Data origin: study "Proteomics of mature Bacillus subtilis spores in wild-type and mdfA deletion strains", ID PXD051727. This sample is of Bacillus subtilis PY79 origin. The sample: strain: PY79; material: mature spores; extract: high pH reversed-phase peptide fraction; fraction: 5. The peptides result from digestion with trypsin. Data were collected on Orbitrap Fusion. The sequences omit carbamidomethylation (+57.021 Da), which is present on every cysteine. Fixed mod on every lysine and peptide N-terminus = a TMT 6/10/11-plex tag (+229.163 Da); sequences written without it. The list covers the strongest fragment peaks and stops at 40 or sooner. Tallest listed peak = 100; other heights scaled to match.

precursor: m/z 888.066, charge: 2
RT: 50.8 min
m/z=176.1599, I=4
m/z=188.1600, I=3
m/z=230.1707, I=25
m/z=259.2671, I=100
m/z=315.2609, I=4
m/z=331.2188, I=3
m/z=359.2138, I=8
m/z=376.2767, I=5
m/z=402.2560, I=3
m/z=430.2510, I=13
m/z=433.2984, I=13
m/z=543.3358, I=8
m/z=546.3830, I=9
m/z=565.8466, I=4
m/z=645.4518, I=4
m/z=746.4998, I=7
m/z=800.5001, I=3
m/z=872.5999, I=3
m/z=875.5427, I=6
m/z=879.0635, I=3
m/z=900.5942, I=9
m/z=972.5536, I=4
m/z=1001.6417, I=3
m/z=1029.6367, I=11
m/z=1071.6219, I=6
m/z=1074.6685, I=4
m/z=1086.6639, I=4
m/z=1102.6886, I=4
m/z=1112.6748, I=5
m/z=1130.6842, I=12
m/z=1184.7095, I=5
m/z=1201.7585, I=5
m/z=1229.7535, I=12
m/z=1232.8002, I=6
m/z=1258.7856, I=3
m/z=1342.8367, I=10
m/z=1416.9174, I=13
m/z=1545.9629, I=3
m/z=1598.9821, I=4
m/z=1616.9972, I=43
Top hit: EAIKETVIGK 0.99
Modified residues: only the fixed ones
Calculated mass: 1774.1173 Da
Matched intensity: 52%
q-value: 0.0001
Fragment annotation: {"cleaved tag": 230.17, "a1+": 331.22, "b1+": 359.21, "y1+": 376.28, "a2+": 402.26, "b2+": 430.25, "y2+": 433.30, "b3+": 543.34, "y3+": 546.38, "b6++": 565.85, "y4+": 645.45, "y5+": 746.50, "a4+": 872.60, "y6+": 875.54, "prec-H2O++": 879.06, "b4+": 900.59, "a5+": 1001.64, "b5+": 1029.64, "a6+": 1102.69, "b6-H2O+": 1112.67, "b6+": 1130.68, "a7+": 1201.76, "b7+": 1229.75, "y7+": 1232.80, "b8+": 1342.84, "y9+": 1416.92}